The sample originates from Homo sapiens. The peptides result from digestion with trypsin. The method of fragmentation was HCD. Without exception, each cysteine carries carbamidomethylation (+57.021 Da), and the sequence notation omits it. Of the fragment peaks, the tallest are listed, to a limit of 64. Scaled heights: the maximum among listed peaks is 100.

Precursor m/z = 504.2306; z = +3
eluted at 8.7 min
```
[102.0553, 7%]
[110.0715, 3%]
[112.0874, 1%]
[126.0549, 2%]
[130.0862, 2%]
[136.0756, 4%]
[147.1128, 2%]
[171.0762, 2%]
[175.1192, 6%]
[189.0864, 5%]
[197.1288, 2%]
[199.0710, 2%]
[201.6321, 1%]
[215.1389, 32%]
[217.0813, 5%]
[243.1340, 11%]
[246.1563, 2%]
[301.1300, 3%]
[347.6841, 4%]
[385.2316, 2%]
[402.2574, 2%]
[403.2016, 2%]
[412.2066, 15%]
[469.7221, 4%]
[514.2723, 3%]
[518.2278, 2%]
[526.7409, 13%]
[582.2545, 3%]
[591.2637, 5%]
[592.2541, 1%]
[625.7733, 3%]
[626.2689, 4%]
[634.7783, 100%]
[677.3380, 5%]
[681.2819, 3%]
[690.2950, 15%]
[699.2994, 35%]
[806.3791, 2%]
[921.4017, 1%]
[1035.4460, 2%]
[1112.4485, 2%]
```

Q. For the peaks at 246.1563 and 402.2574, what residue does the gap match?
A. Subtraction gives 156.1011, which matches the residue mass of arginine (R) (156.1011).

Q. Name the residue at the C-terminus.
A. Arginine, symbol R.

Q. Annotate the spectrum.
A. y1 +R 175.12, y2 +A 246.16, y3 +R 402.26, y3++ 201.63, y5++ +YE 347.68, y6++ +E 412.21, y7++ +D 469.72, y8++ +N 526.74, y9++ +E 591.26, y10++ +S 634.78, y11++ +E 699.30, b2 +LE 243.13, y3-NH3 385.23, y4-NH3 514.27, y5-NH3 677.34, y6-NH3 806.38, y6-H2O++ 403.20, y7-NH3 921.40, y8-NH3 1035.45, y8-NH3++ 518.23, y9-H2O++ 582.25, y10-H2O++ 625.77, y10-NH3++ 626.27, y11-H2O++ 690.30, a2 215.14, internal ES-CO 189.09, internal ES-H2O 199.07, internal ES 217.08, E immonium 102.06, R-NH3 immonium 112.09, Y immonium 136.08

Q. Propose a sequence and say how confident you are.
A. LESENDEYERAR
Probability correct: 0.99

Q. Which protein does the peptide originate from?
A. Pre-mRNA-processing factor 6 (PRPF6, O94906), residues 651 to 662.

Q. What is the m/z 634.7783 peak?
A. m/z 634.7783 is due to y10++, that is, the last 10 residues (SENDEYERAR), charge 2+.

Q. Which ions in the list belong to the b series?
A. b2.

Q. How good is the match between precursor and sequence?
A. Expected m/z 504.2305; deviation +0.3 ppm.